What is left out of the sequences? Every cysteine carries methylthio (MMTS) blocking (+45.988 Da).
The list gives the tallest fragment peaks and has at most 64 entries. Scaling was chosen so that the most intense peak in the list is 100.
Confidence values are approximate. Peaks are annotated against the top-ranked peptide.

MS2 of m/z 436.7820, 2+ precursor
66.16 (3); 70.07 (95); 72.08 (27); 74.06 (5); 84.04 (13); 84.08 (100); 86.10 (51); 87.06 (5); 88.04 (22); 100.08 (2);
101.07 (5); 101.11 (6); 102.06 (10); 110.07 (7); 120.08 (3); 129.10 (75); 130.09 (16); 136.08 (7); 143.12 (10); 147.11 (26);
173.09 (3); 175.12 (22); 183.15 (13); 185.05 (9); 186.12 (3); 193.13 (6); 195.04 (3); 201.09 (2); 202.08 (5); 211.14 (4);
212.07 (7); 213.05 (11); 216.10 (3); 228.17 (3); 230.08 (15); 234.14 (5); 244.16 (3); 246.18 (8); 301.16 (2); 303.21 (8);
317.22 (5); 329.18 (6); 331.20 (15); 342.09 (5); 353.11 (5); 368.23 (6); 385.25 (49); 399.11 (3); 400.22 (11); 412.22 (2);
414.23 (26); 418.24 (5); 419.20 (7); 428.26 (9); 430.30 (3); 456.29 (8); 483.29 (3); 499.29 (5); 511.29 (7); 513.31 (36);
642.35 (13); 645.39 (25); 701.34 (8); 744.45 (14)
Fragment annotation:
y1 +K 147.11
y2 +V 246.18
y3 +A 317.22
y4 +L 430.30
y6 +SQ 645.39
y7 +V 744.45
b2 +KV 228.17
y1-18 129.10
y1-17 130.09
b2-17 211.14
a1 101.11
p-17(2+) 428.26
internal SQL 329.18
internal SQLA 400.22
V immonium 72.08
Q-17 immonium 84.04
K-17 immonium 84.08
L/I immonium 86.10
Q immonium 101.07
Call: KVSQLAVK
Confidence in the match: 99%
Mods: none
Monoisotopic mass: 871.5491 Da
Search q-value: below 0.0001
Species: Saccharomyces cerevisiae
Precursor neutral mass: 871.549 Da
Residues the ladder does not order: S3-Q4
Probable second peptide in the scan: DNEGAPLR, charge 2, m/z 436.22; its peaks: y1 175.12, b2 230.08, y3 385.25, y4 456.29, y5 513.31, y6 642.35

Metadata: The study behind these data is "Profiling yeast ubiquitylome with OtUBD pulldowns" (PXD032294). This one is from Saccharomyces cerevisiae. Recorded for this sample: material: whole cell lysate, affinity pulldown eluate; medium: YPD; time: mid-exponential phase. Digestion protease: trypsin. Instrument of acquisition: Q Exactive.